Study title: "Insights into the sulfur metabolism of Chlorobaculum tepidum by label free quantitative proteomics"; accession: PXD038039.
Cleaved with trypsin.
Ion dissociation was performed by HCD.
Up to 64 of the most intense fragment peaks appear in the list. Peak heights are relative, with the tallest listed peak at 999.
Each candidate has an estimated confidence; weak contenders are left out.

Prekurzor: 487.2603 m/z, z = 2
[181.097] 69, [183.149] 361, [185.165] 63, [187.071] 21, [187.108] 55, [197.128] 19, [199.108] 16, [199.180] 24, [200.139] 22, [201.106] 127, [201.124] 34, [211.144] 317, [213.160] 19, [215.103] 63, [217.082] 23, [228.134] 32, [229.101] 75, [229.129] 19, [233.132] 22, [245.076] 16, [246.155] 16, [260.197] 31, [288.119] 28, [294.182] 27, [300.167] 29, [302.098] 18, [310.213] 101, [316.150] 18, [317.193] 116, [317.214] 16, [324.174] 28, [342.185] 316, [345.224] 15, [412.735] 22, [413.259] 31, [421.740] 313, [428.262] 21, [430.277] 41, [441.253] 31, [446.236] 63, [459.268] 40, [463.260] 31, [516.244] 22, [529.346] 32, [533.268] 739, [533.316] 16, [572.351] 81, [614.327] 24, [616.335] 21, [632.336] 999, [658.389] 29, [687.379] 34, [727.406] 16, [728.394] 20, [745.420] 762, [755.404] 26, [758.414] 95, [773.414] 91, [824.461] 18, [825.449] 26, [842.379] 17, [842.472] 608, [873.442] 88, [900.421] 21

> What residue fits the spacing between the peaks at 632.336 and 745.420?
Subtraction gives 113.084, which matches the residue mass of leucine or isoleucine (L/I) (113.084).

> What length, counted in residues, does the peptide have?
Peptide length = 9 residues.

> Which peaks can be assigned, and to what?
183.149 PL-CO internal
185.165 LV-CO internal
187.108 VS internal
201.106 a2
211.144 PL internal
213.160 LV internal
217.082 SE internal
229.101 b2
229.129 y2-NH3
246.155 y2
288.119 SEA internal
300.167 y3-NH3
310.213 PLV internal
317.193 y3
324.174 b3-H2O
342.185 b3
412.735 y8-H2O²⁺
413.259 a4
421.740 y8²⁺
441.253 b4
446.236 y4
516.244 y5-NH3
533.268 y5
614.327 y6-H2O
632.336 y6
727.406 y7-H2O
728.394 y7-NH3
745.420 y7
824.461 y8-H2O
825.449 y8-NH3
842.472 y8

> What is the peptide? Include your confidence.
MPLVSEAAR
How sure: 99%
Further peaks fit a co-eluting peptide: SLDEVGVVR, charge 2, m/z 487.27; its peaks: b2 201.124, b3 316.150, y4 430.277, y5 529.346, y6 658.389, y7 773.414